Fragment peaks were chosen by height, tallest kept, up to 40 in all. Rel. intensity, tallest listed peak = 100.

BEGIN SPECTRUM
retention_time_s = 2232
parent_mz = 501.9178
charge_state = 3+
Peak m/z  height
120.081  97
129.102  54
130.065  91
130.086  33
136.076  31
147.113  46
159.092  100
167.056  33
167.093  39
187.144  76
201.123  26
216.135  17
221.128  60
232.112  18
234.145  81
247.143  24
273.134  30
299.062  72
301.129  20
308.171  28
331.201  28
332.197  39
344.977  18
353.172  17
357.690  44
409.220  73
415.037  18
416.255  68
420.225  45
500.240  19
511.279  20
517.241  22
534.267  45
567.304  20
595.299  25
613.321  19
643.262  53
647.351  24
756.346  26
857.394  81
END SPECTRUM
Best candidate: (cam)-TIHWFDLNWSK
Certainty: 55%
Also possible: TIH(cam)WFDLNWSK 15%
Assignments (best match): 120.081 [F immonium] | 129.102 [y(1)-H2O] | 130.086 [y(1)-NH3] | 147.113 [y(1)] | 159.092 [W immonium] | 216.135 [y(2)-H2O] | 234.145 [y(2)] | 273.134 [int NW-CO] | 301.129 [int NW] | 409.220 [b(3)] | 420.225 [y(3)] | 517.241 [y(4)-NH3] | 534.267 [y(4)] | 567.304 [a(4)] | 595.299 [b(4)] | 647.351 [y(5)] | 857.394 [b(6)]

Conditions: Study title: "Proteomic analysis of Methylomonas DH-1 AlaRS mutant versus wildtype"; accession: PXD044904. The origin of the sample is Methylomonas sp. Enzyme used for proteolysis: trypsin. Instrument: Q Exactive Plus; fragmentation: HCD.